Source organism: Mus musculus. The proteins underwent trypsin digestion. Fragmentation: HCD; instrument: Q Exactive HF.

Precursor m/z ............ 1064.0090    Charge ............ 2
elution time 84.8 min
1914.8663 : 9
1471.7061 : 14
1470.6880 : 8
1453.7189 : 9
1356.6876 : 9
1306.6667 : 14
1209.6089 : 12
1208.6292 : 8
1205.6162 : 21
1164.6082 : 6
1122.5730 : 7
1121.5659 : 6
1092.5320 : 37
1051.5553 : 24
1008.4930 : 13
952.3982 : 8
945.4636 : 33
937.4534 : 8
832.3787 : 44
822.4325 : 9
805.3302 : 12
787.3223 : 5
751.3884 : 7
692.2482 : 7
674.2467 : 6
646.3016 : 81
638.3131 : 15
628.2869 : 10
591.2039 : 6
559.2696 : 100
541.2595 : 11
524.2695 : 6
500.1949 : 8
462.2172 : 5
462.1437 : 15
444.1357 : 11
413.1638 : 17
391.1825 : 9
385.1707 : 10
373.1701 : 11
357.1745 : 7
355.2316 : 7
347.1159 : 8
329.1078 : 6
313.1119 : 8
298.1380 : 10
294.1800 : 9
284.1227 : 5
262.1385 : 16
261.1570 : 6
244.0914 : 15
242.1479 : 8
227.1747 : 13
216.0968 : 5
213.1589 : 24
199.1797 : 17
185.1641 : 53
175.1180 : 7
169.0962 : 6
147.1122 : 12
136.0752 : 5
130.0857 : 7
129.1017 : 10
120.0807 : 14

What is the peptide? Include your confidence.
LVSGSDDFTLFLWSPAEDK
Assignment confidence: 99%

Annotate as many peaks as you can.
120.0807 F immonium, 129.1017 y1-H2O, 130.0857 y1-NH3, 147.1122 y1, 169.0962 int(PA), 185.1641 a2, 213.1589 b2, 261.1570 int(LF), 262.1385 y2, 298.1380 int(PAE), 347.1159 int(SGSD), 373.1701 y3-H2O, 385.1707 int(SPAE), 391.1825 y3, 413.1638 int(PAED), 462.2172 y4, 541.2595 b6-H2O, 559.2696 b6, 628.2869 y6-H2O, 646.3016 y6, 832.3787 y7, 945.4636 y8, 1092.5320 y9, 1205.6162 y10, 1306.6667 y11, 1453.7189 y12, 1914.8663 y17

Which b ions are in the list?
b2 and b6.